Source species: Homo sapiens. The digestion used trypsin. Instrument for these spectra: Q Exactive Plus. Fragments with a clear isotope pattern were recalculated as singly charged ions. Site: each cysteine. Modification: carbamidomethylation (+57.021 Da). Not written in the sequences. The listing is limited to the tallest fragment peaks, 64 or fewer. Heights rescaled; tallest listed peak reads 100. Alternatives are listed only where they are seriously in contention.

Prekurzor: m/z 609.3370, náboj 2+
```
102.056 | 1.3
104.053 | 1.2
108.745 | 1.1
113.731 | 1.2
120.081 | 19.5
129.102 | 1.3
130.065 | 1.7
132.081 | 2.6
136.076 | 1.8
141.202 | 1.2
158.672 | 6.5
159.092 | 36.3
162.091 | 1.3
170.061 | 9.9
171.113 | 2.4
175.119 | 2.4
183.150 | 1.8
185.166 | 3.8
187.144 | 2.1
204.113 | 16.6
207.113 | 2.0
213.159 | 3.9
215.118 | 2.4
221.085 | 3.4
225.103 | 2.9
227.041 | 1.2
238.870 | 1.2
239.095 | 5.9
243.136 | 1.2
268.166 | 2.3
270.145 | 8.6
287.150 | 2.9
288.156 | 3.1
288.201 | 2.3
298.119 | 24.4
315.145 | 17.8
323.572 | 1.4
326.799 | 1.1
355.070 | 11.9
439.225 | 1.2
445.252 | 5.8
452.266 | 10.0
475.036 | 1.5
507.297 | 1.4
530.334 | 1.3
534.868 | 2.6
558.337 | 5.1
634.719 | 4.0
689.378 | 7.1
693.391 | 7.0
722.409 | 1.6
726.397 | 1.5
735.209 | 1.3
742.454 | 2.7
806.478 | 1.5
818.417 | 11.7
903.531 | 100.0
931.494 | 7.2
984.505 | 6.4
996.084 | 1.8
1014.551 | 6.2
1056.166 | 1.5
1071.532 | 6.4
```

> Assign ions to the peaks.
175.119: y(1) +R; 288.201: y(2) +I; 530.334: y(4) +LE; 693.391: y(5) +Y; 806.478: y(6) +L; 903.531: y(7) +P; 452.266: y(7)^2; 315.145: b(2) +WQ; 1014.551: y(8)-NH3; 507.297: y(8)-H2O^2; 298.119: b(2)-NH3; 287.150: a(2); 243.136: internal LE; 102.056: Imm-E; 136.076: Imm-Y; 159.092: Imm-W

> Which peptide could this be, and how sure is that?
{"WQPLYLEIR": 0.99}

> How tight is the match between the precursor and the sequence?
Theoretical m/z 609.3375; mass error -0.8 ppm.